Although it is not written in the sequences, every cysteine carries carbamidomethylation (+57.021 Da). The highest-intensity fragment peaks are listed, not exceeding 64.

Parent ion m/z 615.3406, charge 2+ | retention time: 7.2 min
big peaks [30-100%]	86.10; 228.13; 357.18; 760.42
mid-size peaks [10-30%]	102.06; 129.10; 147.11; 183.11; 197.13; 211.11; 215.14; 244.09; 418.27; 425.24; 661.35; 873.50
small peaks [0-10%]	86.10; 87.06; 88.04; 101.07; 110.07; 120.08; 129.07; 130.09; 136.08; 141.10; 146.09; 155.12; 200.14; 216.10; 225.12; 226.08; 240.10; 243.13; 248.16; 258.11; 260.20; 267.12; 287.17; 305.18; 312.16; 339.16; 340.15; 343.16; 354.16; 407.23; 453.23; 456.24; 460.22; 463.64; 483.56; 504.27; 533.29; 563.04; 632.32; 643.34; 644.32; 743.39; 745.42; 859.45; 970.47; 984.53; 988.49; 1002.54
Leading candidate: LNEIVQDIGTK
Assignment confidence: firm, 99%
Precursor error: +0.3 ppm | Backbone bonds with an ion: 9 of 10 | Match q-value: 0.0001 | Measured neutral mass: 1228.667 Da
Peak assignments: 86.10 is Imm-L/I | 760.42 is y7 | 357.18 is b3 | 228.13 is b2 | 215.14 is internal EI-CO | 129.10 is y1-H2O | 661.35 is y6 | 102.06 is Imm-E | 147.11 is y1 | 244.09 is internal NE | 873.50 is y8 | 418.27 is y4 | 211.11 is b2-NH3 | 1002.54 is y9 | 305.18 is y3 | 200.14 is a2 | 130.09 is y1-NH3 | 533.29 is y5 | 101.07 is Imm-Q | 340.15 is b3-NH3 | 226.08 is internal NE-H2O | 644.32 is y6-NH3 | 216.10 is internal NE-CO | 643.34 is y6-H2O | 343.16 is internal VQD | 88.04 is Imm-D | 87.06 is Imm-N | 243.13 is internal EI | 225.12 is internal EI-H2O | 248.16 is y2 | 339.16 is b3-H2O | 453.23 is b4-NH3 | 743.39 is y7-NH3 | 287.17 is y3-H2O | 456.24 is internal NEIV

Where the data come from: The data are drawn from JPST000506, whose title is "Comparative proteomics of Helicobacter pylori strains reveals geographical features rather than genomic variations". The sample: organism: Helicobacter pylori. Enzyme used for proteolysis: trypsin.